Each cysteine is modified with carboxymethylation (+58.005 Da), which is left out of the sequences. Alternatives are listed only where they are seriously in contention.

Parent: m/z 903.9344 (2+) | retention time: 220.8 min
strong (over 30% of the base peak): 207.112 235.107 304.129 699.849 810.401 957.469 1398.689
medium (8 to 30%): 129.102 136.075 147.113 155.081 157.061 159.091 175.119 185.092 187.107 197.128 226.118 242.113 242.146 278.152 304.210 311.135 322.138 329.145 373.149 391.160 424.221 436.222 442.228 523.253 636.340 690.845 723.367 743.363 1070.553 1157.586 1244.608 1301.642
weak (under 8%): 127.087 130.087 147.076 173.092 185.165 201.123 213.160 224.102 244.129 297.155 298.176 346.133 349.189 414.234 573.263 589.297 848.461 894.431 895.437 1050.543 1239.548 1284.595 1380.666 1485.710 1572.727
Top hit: SFSSPGSSIFSSLSSAMK (prob. 99%)
Formula: C78H123N19O28S; Error: +2.0 ppm; Backbone bonds with an ion: 16 of 17; From protein: Synapsin III (SYN3, B0KWT3); Taxon: Callithrix jacchus; Residues whose order the peaks leave open: S1-F2
Assigned peaks:
| m/z | ion |
|---|---|
| 127.087 | int PG-CO |
| 129.102 | y1-H2O |
| 130.087 | y1-NH3 |
| 147.113 | y1 |
| 155.081 | int PG |
| 185.092 | int SP |
| 201.123 | int SI |
| 207.112 | a2 |
| 224.102 | int SPG-H2O |
| 235.107 | b2 |
| 242.113 | int SPG |
| 278.152 | y2 |
| 304.129 | b3-H2O |
| 322.138 | b3 |
| 329.145 | int SSPG |
| 349.189 | y3 |
| 391.160 | b4-H2O |
| 436.222 | y4 |
| 442.228 | int PGSSI |
| 523.253 | y5 |
| 589.297 | int PGSSIF |
| 636.340 | y6 |
| 690.845 | y14-H2O²⁺ |
| 699.849 | y14²⁺ |
| 723.367 | y7 |
| 743.363 | y15²⁺ |
| 810.401 | y8 |
| 957.469 | y9 |
| 1070.553 | y10 |
| 1157.586 | y11 |
| 1244.608 | y12 |
| 1284.595 | b13 |
| 1301.642 | y13 |
| 1380.666 | y14-H2O |
| 1398.689 | y14 |
| 1485.710 | y15 |

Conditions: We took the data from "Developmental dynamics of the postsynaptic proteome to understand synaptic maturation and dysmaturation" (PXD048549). The study covers Callithrix jacchus and Mus musculus. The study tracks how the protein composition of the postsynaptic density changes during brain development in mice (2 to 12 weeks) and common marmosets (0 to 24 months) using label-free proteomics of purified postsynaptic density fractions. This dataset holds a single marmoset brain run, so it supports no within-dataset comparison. Sample details: health: normal; time: adult; extract: postsynaptic density fraction. The peptides come from proteins digested with trypsin. Instrument: Q Exactive HF-X, HCD.